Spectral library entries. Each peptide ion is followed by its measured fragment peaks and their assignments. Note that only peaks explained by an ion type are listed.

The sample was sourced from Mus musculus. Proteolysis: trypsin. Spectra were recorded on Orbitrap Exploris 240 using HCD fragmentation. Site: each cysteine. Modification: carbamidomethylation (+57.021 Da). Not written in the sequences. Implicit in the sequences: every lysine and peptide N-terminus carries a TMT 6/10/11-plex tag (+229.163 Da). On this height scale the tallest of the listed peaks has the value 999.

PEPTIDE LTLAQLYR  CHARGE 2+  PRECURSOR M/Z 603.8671
[
112.0855/65 (imm R-NH3)
136.0738/524 (imm Y)
157.1062/64 (y1-H2O)
158.0900/163 (y1-NH3)
175.1164/679 (y1)
200.1000/114 (internal AQ)
230.1665/908 (intact tag)
286.1712/81 (internal TLA)
313.1819/73 (internal LAQ)
315.2543/201 (a1)
321.1513/253 (y2-NH3)
338.1765/78 (y2)
343.2487/188 (b1)
414.2288/67 (internal TLAQ)
426.2852/58 (b2-H2O)
434.2331/87 (y3-NH3)
444.2956/229 (b2)
451.2593/49 (y3)
529.3834/112 (a3)
539.3686/49 (b3-H2O)
557.3781/455 (b3)
594.8596/60 (precursor-H2O++)
600.4180/86 (a4)
628.4137/806 (b4)
650.3517/156 (y5)
728.4750/184 (a5)
756.4689/999 (b5)
763.4335/175 (y6)
864.4786/458 (y7)
869.5499/224 (b6)
]
Conf.: 0.99